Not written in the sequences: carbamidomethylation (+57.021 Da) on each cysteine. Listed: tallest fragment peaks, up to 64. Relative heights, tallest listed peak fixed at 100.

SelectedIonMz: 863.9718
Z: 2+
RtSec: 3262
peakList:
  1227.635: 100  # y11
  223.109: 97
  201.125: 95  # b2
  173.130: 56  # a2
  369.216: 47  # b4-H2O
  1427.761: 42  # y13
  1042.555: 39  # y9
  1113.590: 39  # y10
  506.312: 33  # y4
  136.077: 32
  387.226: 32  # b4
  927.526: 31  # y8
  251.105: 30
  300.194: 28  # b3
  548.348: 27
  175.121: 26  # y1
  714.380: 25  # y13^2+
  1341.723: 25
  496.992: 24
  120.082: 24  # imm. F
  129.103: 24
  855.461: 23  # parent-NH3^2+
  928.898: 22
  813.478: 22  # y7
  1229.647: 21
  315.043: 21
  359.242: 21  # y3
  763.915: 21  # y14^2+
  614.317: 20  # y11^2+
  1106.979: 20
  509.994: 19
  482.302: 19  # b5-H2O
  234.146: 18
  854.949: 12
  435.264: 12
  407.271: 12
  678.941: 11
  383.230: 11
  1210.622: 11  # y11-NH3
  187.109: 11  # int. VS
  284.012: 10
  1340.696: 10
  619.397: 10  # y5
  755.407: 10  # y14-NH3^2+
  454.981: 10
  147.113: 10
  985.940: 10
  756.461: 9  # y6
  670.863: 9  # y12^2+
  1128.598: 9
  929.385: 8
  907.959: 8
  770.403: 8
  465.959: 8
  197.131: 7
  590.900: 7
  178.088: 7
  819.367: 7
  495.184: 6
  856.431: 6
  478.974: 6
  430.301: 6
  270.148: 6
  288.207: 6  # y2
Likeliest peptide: SLVSINADNGHLFALR
ID confidence: 0.99
Other candidates: none found
PTMs: none | Elemental formula: C76H123N23O23 | Calculated monoisotopic mass: 1725.9162 Da | Error: +7.4 ppm | Share of listed intensity explained: 58% | Residues whose order the peaks leave open: S1-L2

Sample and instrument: organism=Homo sapiens. Fragmentation mode: HCD.